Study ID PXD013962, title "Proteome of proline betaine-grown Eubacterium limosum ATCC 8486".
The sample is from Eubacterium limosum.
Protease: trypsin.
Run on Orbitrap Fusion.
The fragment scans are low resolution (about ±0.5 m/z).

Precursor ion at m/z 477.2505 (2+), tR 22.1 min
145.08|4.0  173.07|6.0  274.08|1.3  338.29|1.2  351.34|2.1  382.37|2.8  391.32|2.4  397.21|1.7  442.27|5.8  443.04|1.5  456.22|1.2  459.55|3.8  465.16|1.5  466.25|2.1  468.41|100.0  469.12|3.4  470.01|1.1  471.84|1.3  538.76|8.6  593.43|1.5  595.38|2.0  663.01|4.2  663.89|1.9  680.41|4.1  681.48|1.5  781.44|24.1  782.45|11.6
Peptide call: TATSLEGFK (0.98)
Modified residues: none
Molecular formula: C42H68N10O15
Calculated mass: 952.4866 Da
Matched intensity: 78%
Backbone bonds with an ion: 3 of 8
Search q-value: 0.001
Protein match: ABC transporter substrate-binding protein (B2M23_13675, A0AAC9QVZ9)
Taxon: Eubacterium limosum
Precursor neutral mass: 952.486 Da
Residues whose order the peaks leave open: T1-A2, S4-E6, G7-K9
Peaks accounted for: 145.08 is a2, 173.07 is b2, 351.34 is y3, 382.37 is y7-H2O²⁺, 391.32 is y7²⁺, 468.41 is p-H2O²⁺, 680.41 is y6, 681.48 is y6 isotope, 781.44 is y7, 782.45 is y7 isotope